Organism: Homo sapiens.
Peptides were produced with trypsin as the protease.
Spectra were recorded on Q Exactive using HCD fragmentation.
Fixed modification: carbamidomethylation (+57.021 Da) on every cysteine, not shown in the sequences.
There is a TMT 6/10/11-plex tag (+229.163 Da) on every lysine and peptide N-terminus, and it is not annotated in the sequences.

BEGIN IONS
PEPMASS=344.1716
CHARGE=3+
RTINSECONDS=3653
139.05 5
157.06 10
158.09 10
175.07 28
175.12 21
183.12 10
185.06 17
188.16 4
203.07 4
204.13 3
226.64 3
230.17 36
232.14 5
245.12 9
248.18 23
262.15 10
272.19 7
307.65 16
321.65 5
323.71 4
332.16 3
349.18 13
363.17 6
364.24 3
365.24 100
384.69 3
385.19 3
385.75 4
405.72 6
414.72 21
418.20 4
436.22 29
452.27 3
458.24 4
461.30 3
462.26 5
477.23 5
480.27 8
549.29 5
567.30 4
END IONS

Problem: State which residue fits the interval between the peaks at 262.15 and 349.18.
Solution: The observed gap, 87.03, agrees with the residue mass of serine (S), 87.03.

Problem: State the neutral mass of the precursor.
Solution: Result 1029.493 Da; calc: (m/z − 1.00728) × 3.

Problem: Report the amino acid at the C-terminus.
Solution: It is arginine (R).

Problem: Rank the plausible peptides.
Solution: DSYSSSR
Est. probability: 98%

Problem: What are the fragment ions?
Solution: 158.09: y1-NH3 | 175.12: y1 | 230.17: tag ion | 245.12: y2-NH3 | 262.15: y2 | 332.16: y3-NH3 | 349.18: y3 | 418.20: y4-H2O | 436.22: y4 | 567.30: a3

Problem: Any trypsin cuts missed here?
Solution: No missed sites.

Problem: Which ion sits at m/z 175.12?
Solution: The signal at m/z 175.12 corresponds to y1, namely the last residue (R), charge 1+.